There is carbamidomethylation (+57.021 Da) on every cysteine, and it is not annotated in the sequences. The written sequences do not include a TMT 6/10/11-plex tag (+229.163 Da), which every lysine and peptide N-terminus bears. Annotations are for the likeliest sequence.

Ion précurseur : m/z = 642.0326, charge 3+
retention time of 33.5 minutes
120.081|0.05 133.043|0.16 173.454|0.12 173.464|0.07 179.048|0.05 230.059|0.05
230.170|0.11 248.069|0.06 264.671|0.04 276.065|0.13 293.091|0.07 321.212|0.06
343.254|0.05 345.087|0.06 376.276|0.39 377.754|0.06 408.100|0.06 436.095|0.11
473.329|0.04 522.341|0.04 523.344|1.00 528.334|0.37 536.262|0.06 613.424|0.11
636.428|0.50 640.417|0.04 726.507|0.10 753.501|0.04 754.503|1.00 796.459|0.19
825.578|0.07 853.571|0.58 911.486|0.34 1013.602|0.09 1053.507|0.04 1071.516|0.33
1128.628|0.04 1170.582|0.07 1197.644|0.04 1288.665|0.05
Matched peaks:
mz,ion
376.276,y1
523.344,y2
636.428,y3
796.459,y4
911.486,y5
1071.516,y6
536.262,y6 2+
1170.582,y7
343.254,b1
528.334,b3
754.503,b5
853.571,b6
1013.602,b7
1128.628,b8
1288.665,b9
726.507,a5
825.578,a6
248.069,internal CN[+0.9840]-CO
276.065,internal CN[+0.9840]
436.095,internal CN[+0.9840]C
120.081,F immonium
133.043,C(cam) immonium
230.170,intact tag
Ranked matches:
1. IGQLLVCN[+0.9840]CIFK: 99%
Calculated mass: 1923.0728 Da
Bonds covered: 9 of 11
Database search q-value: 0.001
From protein: Protein-glutamine gamma-glutamyltransferase 4 (TGM4, P49221)
Protein positions: 599-610
Organism: Homo sapiens
Precursor neutral mass: 1923.076 Da
Residues whose order the peaks leave open: G2-Q3

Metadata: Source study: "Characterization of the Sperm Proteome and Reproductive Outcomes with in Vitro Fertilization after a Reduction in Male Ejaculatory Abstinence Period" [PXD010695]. Organism: Homo sapiens. Experimental condition: material: sperm from semen; clinical group: normal. Proteins were proteolysed with trypsin. MS2 spectra: HCD, acquired on Orbitrap Fusion.